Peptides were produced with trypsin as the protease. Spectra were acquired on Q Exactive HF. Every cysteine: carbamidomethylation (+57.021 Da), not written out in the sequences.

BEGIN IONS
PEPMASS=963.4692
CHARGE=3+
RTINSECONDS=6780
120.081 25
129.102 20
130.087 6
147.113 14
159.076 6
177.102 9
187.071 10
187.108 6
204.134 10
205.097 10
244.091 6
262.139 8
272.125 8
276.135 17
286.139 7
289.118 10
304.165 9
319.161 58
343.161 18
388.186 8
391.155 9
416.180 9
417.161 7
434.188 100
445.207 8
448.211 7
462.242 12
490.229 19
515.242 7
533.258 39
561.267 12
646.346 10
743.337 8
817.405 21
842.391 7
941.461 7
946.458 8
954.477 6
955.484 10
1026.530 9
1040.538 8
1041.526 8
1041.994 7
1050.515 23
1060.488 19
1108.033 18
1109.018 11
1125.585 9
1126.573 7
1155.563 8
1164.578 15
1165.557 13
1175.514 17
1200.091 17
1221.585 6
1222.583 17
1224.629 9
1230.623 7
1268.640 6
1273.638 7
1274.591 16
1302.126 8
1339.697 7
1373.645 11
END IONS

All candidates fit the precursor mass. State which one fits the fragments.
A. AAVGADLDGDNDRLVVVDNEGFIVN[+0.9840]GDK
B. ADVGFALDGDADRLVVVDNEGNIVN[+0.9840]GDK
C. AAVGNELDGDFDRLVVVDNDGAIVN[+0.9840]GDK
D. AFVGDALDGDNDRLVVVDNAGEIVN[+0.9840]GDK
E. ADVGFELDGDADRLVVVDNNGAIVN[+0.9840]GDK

B, sequence ADVGFALDGDADRLVVVDNEGNIVN[+0.9840]GDK. The matched b and y ions number 8 for A, 23 for B, 7 for C, 12 for D and 13 for E.

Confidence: 0.99
Fragment matches: 120.081 -> Imm-F | 129.102 -> y1-H2O | 130.087 -> y1-NH3 | 147.113 -> y1 | 159.076 -> a2 | 177.102 -> GF-CO internal | 187.071 -> b2 | 205.097 -> GF internal | 244.091 -> NE internal | 262.139 -> y2 | 272.125 -> DVG internal | 276.135 -> GFA internal | 286.139 -> b3 | 304.165 -> VGF internal | 319.161 -> y3 | 343.161 -> b4 | 416.180 -> y4-H2O | 417.161 -> y4-NH3 | 434.188 -> y4 | 490.229 -> b5 | 515.242 -> y5-H2O | 533.258 -> y5 | 561.267 -> b6 | 646.346 -> y6 | 817.405 -> y8 | 946.458 -> y9 | 955.484 -> y18-H2O++ | 1041.994 -> y20-NH3++ | 1050.515 -> y20++ | 1060.488 -> y10 | 1108.033 -> y21++ | 1155.563 -> y22-H2O++ | 1164.578 -> y22++ | 1175.514 -> y11 | 1200.091 -> y23++ | 1273.638 -> y24++ | 1274.591 -> y12 | 1302.126 -> y25++ | 1373.645 -> y13